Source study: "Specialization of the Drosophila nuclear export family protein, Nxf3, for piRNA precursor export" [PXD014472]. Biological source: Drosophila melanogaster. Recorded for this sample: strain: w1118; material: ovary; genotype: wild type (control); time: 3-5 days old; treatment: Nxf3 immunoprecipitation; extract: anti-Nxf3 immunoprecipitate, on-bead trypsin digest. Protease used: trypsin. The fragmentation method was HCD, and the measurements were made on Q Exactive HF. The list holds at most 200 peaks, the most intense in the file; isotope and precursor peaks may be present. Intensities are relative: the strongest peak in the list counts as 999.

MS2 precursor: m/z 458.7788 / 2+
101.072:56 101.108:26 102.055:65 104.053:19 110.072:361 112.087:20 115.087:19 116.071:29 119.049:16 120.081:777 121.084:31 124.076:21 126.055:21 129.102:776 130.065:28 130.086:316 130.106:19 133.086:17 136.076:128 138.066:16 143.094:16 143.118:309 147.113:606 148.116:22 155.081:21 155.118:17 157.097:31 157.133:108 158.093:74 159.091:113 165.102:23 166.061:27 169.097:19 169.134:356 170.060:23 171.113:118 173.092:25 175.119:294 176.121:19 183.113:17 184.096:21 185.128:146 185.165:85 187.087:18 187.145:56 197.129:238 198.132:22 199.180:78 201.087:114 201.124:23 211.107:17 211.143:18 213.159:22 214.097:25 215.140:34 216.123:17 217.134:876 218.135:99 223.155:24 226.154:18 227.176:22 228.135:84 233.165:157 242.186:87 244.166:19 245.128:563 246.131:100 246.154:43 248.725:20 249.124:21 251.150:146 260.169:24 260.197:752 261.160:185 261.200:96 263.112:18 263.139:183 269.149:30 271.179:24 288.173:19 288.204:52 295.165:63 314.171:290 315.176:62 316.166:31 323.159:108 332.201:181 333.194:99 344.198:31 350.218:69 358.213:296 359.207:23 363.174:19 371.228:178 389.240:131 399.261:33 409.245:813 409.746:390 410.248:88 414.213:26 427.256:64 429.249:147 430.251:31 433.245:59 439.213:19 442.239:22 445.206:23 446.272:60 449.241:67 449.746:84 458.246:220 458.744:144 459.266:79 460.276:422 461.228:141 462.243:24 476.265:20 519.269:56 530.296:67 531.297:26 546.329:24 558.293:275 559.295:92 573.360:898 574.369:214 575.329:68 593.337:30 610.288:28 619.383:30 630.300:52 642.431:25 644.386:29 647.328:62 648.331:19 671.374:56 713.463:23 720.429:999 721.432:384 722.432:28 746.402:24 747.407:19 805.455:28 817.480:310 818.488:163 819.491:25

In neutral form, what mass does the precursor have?
The expression (m/z − 1.00728) × 2 evaluates to 915.543 Da.

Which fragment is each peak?
imm. K at 101.108; imm. E at 102.055; imm. F at 120.081; imm. F isotope at 121.084; y1-H2O at 129.102; y1-NH3 at 130.086; y1-H2O isotope at 130.106; y1 at 147.113; y1 isotope at 148.116; int(LA-CO) at 157.133; a2 at 169.134; int(AE-CO) at 173.092; int(LA) at 185.128; b2 at 197.129; b2 isotope at 198.132; int(AE) at 201.087; int(PF-CO) at 217.134; int(PF-CO) isotope at 218.135; int(FL-CO) at 233.165; y2-H2O at 242.186; int(PF) at 245.128; int(PF) isotope at 246.131; y2 at 260.197; int(FL) at 261.160; y2 isotope at 261.200; int(LAE) at 314.171; int(LAE) isotope at 315.176; b3 at 344.198; int(PFL) at 358.213; y3-H2O at 371.228; y3 at 389.240; y7++ at 409.245; y7++ isotope at 409.746; y7++ 2nd isotope at 410.248; int(LAEL) at 427.256; int(PFLA) at 429.249; int(PFLA) isotope at 430.251; int(PFLAE) at 558.293; int(PFLAE) isotope at 559.295; y5 at 573.360; y5 isotope at 574.369; int(PFLAEL) at 671.374; y6 at 720.429; y6 isotope at 721.432; y6 2nd isotope at 722.432; y7 at 817.480; y7 isotope at 818.488; y7 2nd isotope at 819.491

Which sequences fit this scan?
VPFLAELK (confidence 0.99)

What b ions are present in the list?
b2 and b3.